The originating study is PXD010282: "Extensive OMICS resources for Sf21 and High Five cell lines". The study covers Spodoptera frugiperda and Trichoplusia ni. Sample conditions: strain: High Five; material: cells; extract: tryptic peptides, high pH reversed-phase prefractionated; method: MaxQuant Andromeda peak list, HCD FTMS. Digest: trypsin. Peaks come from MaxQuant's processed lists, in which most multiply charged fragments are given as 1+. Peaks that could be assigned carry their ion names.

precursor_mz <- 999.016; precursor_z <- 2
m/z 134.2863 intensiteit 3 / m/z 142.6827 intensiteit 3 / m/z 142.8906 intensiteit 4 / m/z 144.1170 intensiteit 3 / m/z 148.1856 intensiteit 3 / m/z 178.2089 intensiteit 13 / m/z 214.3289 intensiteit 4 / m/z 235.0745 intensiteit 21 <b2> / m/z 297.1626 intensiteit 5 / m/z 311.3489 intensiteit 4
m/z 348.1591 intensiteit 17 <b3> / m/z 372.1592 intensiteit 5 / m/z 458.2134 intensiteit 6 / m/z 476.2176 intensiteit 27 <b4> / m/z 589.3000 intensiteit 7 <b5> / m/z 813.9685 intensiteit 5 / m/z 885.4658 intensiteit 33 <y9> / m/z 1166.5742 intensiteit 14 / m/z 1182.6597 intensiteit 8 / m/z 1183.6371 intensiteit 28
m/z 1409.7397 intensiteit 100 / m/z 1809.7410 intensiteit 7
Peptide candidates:
1. M[Oxidation]SLQLPEPVTPSASEVAPK - 0.90
Theoretical neutral mass: 1996.0187 Da
Share of listed intensity explained: 33%
Source protein: Lariat debranching enzyme isoform X1 (LOC113501358, A0A7E5WC40)
Protein positions: 410-428
Precursor neutral mass: 1996.017 Da
Stretches of unproven order: M1-S2, P6-T10, P11-K19